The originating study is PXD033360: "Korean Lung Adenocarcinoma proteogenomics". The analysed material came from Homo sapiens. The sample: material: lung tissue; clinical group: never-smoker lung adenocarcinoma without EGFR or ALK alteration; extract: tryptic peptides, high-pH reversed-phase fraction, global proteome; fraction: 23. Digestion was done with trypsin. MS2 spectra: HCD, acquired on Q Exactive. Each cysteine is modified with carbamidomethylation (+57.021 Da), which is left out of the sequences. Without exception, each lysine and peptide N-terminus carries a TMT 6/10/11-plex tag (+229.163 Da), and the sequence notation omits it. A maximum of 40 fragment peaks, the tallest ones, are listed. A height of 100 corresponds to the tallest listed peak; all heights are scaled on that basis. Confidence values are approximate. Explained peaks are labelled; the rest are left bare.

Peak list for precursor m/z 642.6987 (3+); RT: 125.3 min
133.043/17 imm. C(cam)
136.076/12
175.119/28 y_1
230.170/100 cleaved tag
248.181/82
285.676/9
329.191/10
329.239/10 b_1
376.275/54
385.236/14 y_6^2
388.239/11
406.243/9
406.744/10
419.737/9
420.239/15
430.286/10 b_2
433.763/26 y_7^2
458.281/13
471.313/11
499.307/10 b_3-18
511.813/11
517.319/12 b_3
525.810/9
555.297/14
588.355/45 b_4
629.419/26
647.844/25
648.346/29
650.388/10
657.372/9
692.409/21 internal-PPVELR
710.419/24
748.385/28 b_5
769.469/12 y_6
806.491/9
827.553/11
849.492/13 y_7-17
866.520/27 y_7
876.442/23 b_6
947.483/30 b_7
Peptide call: VTSACQALPPVELRR
Match confidence: very high, 99%
Mods: only the fixed ones; Elemental formula: C80[13C]4H145N24[15N]O24S; Cleavages seen: 10 of 14; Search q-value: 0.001; Source protein: Tensin-2 (TNS2, Q63HR2); Residues: 75-89; Organism: Homo sapiens; Residues the ladder does not order: P10-R14